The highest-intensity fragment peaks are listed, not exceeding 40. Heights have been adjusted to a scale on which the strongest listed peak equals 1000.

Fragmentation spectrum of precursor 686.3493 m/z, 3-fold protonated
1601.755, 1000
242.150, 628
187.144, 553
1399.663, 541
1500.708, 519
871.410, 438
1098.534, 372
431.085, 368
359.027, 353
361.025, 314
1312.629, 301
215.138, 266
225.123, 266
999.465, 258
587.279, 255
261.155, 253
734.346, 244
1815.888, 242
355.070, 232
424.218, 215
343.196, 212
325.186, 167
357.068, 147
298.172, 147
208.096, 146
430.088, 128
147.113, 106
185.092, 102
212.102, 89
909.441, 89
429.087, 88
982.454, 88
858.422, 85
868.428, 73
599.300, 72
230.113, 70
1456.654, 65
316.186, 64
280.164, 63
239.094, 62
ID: LQTITTSDVVQHFYYNK - almost certain
Mods: none
Calculated monoisotopic mass: 2056.0266 Da
Error: -0.2 ppm
Explained intensity: 74%
Bond coverage: 15 of 16
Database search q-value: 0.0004
Measured neutral mass: 2056.026 Da
Peak assignments: y1 = 147.113; internal TI-CO = 187.144; internal QT-H2O = 212.102; internal TI = 215.138; b2-NH3 = 225.123; internal QT = 230.113; b2 = 242.150; y2 = 261.155; internal TIT = 316.186; b3-H2O = 325.186; b3 = 343.196; y3 = 424.218; y4 = 587.279; y9^2 = 599.300; y5 = 734.346; y6 = 871.410; y7 = 999.465; y8 = 1098.534; y10 = 1312.629; y11 = 1399.663; y12 = 1500.708; y13 = 1601.755; y15 = 1815.888

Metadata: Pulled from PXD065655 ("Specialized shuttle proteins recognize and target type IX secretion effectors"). This sample is of Flavobacterium johnsoniae origin. Cells cross-linked with DSSO, lysed in DDM, anti-GFP agarose pull-down, short SDS-PAGE stacking, in-gel trypsin digest; nanoLC C18 50 cm, Q Exactive Plus, data-dependent top-10 HCD, label-free quantification. Experimental condition: strain: CJ1827 (streptomycin-resistant derivative of ATCC 17061); material: cell lysate; medium: Casitone Yeast Extract (CYE); extract: anti-GFP co-immunoprecipitation after DSSO cross-linking. Cleavage enzyme: trypsin. Source instrument: Q Exactive Plus. Note that fragments of known charge are reported as if singly charged.